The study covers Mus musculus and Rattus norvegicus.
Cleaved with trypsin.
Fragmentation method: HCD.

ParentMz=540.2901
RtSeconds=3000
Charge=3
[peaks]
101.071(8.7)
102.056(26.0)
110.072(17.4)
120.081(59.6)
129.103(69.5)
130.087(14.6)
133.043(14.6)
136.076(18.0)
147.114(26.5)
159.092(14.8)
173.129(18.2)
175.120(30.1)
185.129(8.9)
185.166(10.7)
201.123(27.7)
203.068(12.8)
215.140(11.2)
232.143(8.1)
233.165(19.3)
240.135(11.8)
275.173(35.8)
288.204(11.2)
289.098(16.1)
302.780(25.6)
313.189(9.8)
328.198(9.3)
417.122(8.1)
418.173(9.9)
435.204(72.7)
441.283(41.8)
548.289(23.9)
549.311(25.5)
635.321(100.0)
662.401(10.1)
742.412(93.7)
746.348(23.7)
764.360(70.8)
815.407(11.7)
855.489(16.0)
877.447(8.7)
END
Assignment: KQALVSDLESIC[Carbamidomethyl]GAK (99%)
Elemental formula: C68H119N19O24S
Calculated monoisotopic mass: 1617.8396 Da
Error: +5.5 ppm
Neutral mass: 1617.848 Da
Annotation: {"imm. Q": 101.071, "imm. E": 102.056, "y1-H2O": 129.103, "y1-NH3": 130.087, "imm. C(cam)": 133.043, "y1": 147.114, "internal AL": 185.129, "y2-NH3": 201.123, "internal SD": 203.068, "b2-NH3": 240.135, "y3": 275.173, "internal C[Carbamidomethyl]GA": 289.098, "internal QAL": 313.189, "b3": 328.198, "y4-NH3": 418.173, "y4": 435.204, "b4": 441.283, "y5": 548.289, "y6": 635.321, "b7": 742.412, "y7-H2O": 746.348, "y7": 764.360, "b8": 855.489, "y8": 877.447}